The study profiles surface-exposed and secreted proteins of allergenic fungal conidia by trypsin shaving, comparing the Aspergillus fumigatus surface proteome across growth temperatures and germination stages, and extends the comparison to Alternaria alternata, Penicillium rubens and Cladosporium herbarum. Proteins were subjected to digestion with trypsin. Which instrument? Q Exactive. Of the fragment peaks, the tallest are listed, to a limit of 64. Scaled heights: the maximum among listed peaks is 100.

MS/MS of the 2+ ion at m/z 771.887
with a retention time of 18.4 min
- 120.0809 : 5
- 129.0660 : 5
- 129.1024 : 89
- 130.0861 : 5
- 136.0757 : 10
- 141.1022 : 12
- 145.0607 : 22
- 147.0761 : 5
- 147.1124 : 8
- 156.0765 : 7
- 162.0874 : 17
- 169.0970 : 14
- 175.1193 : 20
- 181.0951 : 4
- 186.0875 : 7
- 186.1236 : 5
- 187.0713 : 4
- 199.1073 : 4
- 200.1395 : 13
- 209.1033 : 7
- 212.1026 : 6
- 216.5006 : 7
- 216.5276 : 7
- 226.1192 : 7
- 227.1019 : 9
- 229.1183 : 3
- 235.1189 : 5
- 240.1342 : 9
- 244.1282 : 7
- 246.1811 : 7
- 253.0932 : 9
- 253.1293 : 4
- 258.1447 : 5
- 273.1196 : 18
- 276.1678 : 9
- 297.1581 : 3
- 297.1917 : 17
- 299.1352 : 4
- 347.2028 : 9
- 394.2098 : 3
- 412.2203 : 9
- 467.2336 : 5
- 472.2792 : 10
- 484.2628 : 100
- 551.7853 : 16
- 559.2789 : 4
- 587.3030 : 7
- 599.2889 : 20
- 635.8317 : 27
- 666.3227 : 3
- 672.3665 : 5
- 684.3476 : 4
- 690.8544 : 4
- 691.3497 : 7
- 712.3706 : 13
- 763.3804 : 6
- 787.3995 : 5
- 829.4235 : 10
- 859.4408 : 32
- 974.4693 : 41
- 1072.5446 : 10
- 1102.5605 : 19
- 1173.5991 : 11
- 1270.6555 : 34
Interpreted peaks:
120.0809 → imm. F
141.1022 → internal PA-CO
145.0607 → b2
169.0970 → internal PA
175.1193 → y1
186.0875 → internal GQ
200.1395 → internal AK
209.1033 → internal HA
226.1192 → internal QP
229.1183 → internal ID
244.1282 → internal KD
253.0932 → internal DH
273.1196 → b3
276.1678 → y2
297.1581 → internal QPA
297.1917 → internal PAK
347.2028 → y3
412.2203 → internal PAKD
467.2336 → y4-NH3
484.2628 → y4
551.7853 → y9++
587.3030 → y10++
599.2889 → y5
635.8317 → y11++
666.3227 → b7-H2O
672.3665 → internal PAKDFI
690.8544 → y12-H2O++
691.3497 → y12-NH3++
712.3706 → y6
763.3804 → precursor-NH3++
859.4408 → y7
974.4693 → y8
1102.5605 → y9
1173.5991 → y10
1270.6555 → y11
Proposed peptide: SGQPAKDFIDHATR (confidence 99%)
PTMs: none
Calculated monoisotopic mass: 1541.7587 Da
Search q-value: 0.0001
Neutral mass: 1541.759 Da